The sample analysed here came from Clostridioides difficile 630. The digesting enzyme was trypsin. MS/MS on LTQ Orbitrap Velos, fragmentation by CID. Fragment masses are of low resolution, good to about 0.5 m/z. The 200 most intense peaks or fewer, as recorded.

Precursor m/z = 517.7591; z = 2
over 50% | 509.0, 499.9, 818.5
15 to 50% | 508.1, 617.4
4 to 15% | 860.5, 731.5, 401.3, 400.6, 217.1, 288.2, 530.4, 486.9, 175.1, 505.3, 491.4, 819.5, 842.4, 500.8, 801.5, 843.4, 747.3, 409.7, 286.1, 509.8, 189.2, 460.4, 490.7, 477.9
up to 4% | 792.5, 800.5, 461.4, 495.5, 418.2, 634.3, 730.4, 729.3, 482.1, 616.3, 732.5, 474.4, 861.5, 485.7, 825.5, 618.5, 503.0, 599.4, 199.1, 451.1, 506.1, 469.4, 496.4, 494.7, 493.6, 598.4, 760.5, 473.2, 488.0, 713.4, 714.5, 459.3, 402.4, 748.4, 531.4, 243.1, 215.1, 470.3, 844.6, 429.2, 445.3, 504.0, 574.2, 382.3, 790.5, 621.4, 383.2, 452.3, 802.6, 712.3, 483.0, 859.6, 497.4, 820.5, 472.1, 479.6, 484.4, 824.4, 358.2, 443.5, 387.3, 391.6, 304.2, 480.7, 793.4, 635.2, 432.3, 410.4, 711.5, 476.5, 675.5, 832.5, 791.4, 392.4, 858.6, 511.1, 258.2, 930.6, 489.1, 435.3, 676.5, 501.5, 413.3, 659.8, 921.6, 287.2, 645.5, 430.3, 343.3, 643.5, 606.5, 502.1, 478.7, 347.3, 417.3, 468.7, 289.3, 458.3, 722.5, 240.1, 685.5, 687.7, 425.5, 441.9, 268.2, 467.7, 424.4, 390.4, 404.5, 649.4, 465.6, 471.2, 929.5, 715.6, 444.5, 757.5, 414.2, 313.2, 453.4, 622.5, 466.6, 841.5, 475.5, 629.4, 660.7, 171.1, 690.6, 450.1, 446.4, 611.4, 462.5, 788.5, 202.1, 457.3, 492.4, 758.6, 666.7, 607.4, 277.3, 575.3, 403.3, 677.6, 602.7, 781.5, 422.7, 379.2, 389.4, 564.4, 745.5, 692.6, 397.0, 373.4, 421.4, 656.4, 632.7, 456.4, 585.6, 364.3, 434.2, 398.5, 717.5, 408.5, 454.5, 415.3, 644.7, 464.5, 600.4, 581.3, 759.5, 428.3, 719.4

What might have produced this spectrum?
- DTSNSELIR (prob. 99%)

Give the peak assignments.
175.1 is y1, 189.2 is a2, 199.1 is b2-H2O, 217.1 is b2, 286.1 is b3-H2O, 288.2 is y2, 401.3 is y3, 402.4 is y3+i, 418.2 is b4, 460.4 is y8²⁺, 505.3 is b5, 506.1 is b5+i, 509.0 is precursor-H2O²⁺, 530.4 is y4, 531.4 is y4+i, 599.4 is y5-H2O, 600.4 is y5-H2O+i, 616.3 is b6-H2O, 617.4 is y5, 618.5 is y5+i, 634.3 is b6, 635.2 is b6+i, 729.3 is b7-H2O, 730.4 is b7-NH3, 731.5 is y6, 732.5 is y6+i, 747.3 is b7, 748.4 is b7+i, 800.5 is y7-H2O, 801.5 is y7-NH3, 802.6 is y7-NH3+i, 818.5 is y7, 819.5 is y7+i, 842.4 is b8-H2O, 860.5 is b8, 861.5 is b8+i

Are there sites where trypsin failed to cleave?
The peptide contains none.

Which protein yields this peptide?
Radical SAM-superfamily protein (CD630_11580, Q18B18), residues 30 to 38.